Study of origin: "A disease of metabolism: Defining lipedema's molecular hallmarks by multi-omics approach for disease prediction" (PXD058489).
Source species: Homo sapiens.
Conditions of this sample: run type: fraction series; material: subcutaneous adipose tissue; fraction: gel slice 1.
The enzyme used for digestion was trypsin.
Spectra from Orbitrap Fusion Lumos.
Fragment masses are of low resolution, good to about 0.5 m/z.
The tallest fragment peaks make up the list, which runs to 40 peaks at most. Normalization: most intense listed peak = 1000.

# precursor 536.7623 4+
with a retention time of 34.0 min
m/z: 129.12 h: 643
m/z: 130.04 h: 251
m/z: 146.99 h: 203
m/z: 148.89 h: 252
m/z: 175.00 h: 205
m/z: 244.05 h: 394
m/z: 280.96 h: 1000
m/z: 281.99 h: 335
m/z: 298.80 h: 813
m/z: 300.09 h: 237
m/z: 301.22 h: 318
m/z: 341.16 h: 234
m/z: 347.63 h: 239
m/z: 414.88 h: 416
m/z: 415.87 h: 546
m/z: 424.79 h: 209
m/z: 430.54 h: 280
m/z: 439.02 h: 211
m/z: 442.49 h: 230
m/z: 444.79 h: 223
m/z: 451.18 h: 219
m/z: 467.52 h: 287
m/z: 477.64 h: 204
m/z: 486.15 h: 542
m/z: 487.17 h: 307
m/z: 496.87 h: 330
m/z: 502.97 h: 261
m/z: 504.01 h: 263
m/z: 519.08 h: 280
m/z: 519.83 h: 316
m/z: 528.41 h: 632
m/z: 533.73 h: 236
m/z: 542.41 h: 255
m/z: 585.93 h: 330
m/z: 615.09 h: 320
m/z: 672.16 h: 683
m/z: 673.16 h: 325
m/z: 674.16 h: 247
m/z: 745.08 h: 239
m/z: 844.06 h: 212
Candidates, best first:
* KDPSKN[+0.9840]QGGGLSSSGAGEGQGPK [favoured]
* KDPSKNQ[+0.9840]GGGLSSSGAGEGQGPK [outside chance]
Positional isomers that this scan does not fully resolve.
Protein match: Bifunctional glutamate/proline--tRNA ligase (EPRS1, P07814)
Position in protein: 987-1009
Measured neutral mass: 2143.020 Da
Labelled peaks for the leading candidate: 146.99 -> y1; 244.05 -> y2 or b2; 301.22 -> y3; 341.16 -> b3; 486.15 -> y5; 533.73 -> b11-NH3^2+ or b11-H2O^2+; 542.41 -> b11^2+; 585.93 -> b12^2+; 615.09 -> y6; 672.16 -> y7; 673.16 -> y7 13C